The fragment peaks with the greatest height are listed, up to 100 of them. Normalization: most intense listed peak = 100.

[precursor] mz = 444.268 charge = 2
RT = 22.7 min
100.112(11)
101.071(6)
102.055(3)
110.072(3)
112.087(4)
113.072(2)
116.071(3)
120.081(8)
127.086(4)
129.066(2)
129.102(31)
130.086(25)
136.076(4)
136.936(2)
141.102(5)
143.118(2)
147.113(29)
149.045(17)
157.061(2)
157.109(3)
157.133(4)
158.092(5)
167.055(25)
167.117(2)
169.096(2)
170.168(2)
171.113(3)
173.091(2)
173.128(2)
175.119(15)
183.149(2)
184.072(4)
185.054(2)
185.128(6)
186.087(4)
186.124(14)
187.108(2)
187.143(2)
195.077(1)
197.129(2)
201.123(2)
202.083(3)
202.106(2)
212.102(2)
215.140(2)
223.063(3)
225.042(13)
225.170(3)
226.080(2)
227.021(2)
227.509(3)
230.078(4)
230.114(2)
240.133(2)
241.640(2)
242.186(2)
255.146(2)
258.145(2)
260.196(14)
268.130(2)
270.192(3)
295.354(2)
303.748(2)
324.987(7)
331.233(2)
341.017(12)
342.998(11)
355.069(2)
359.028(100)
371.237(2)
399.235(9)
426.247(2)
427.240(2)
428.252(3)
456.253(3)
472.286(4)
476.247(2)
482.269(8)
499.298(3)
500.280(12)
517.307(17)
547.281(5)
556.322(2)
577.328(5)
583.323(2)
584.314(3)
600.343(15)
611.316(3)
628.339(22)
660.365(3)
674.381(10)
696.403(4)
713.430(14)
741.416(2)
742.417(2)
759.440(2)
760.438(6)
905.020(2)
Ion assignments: y(1) at 147.113; y(2) at 260.196; b(2) at 270.192; b(3) at 399.235; b(4) at 500.280; b(5) at 628.339; b(6) at 741.416; y(1)-H2O at 129.102; y(1)-NH3 at 130.086; y(2)-H2O at 242.186; b(4)-H2O at 482.269; b(4)-H2O++ at 241.640; b(5)-NH3 at 611.316; a(3) at 371.237; a(4) at 472.286; a(5) at 600.343; a(6) at 713.430; imm. Q at 101.071; imm. E at 102.055; imm. R-NH3 at 112.087
Likeliest peptide: RLETQLK
Confidence in the match: probable, 90%
Mods: none
Elemental formula: C38H70N12O12
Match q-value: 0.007

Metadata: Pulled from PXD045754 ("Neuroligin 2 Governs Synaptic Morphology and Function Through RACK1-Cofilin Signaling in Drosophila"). Sample species: Drosophila melanogaster. Proteolysis was carried out with trypsin. Tandem mass spectra were obtained on Q Exactive by means of HCD fragmentation.